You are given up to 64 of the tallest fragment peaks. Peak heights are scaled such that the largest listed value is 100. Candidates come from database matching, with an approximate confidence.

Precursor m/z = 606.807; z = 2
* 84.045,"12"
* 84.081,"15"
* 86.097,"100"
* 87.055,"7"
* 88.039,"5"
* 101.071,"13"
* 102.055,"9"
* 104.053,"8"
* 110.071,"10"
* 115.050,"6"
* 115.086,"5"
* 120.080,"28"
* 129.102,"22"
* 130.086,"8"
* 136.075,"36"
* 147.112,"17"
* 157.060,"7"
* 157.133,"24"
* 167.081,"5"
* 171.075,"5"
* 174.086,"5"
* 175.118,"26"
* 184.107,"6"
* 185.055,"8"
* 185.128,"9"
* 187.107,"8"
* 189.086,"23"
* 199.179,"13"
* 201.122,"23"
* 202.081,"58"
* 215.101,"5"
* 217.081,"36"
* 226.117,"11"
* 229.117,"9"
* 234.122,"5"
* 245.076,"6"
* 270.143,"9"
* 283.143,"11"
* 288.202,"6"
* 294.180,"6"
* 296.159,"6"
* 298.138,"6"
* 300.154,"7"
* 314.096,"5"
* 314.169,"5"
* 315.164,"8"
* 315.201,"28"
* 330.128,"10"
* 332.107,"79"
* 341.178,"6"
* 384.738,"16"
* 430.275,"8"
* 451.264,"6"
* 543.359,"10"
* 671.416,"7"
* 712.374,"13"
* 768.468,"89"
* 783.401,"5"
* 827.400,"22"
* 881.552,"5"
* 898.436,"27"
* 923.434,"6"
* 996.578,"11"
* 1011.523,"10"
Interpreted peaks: L/I immonium (86.097), b2 (202.081), Y immonium (136.075), F immonium (120.080), y7 (898.436), y1 (175.118), y6 (827.400), y5 (712.374), y8 (1011.523), b3 (315.164), b2-NH3 (185.055), LAD internal (300.154), N immonium (87.055), b3-NH3 (298.138), y2 (288.202), y3 (451.264), D immonium (88.039), a2 (174.086)
Best candidate: SNLADNFYIR (99%)
PTMs: none; Intensity explained: 37%; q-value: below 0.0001; Source protein: Tight junction protein 3 (tjp3, A0A671U5G7); Observed mass: 1211.599 Da; Order not fixed by the main ion series: S1-N2, N6-F7
Probably mixed in: SEDLPQLALAR/2 at m/z 606.83, with b2 (217.081), b3 (332.107), y4 (430.275), y5 (543.359), y6 (671.416), y7 (768.468), y8 (881.552), y9 (996.578)

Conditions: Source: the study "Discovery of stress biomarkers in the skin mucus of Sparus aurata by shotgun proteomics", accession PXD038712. Organism of origin: Sparus aurata. The sample: material: skin mucus; treatment: hypoxia. Digestion of the proteins employed trypsin. The mass spectrometer used for acquisition was Q Exactive.